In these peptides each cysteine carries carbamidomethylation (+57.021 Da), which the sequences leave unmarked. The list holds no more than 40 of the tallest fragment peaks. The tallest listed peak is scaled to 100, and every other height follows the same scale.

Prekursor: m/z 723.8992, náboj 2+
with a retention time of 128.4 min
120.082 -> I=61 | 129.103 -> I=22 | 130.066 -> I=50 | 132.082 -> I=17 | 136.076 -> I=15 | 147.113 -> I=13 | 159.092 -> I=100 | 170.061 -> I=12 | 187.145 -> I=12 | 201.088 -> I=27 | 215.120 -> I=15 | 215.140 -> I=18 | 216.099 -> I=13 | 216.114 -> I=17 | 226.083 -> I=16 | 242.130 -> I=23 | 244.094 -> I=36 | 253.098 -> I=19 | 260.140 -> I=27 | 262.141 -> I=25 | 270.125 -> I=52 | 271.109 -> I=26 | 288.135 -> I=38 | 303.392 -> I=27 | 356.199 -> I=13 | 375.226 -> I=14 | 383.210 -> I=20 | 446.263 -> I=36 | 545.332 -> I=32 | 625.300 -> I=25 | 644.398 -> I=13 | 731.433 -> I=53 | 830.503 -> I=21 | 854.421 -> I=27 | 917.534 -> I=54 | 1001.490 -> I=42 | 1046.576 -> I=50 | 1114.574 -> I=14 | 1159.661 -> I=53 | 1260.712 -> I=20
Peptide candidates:
1. WTLESVSVVALDK (prob. 99%)
Share of listed intensity explained: 58%; Bonds covered: 12 of 12; Measured neutral mass: 1445.784 Da; Residues the ladder does not order: none
Fragment matches: 159.092 -> imm(W), 917.534 -> y9, 1159.661 -> y11, 731.433 -> y7, 270.125 -> b2-H2O, 1046.576 -> y10, 288.135 -> b2, 446.263 -> y4, 545.332 -> y5, 260.140 -> a2, 262.141 -> y2, 129.103 -> y1-H2O, 830.503 -> y8, 383.210 -> b3-H2O, 1260.712 -> y12, 215.140 -> TL internal, 375.226 -> y3, 147.113 -> y1, 644.398 -> y6, 187.145 -> TL-CO internal

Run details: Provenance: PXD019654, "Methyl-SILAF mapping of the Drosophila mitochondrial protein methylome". The sample originates from Drosophila melanogaster. Protease: trypsin. MS/MS fragmentation: HCD.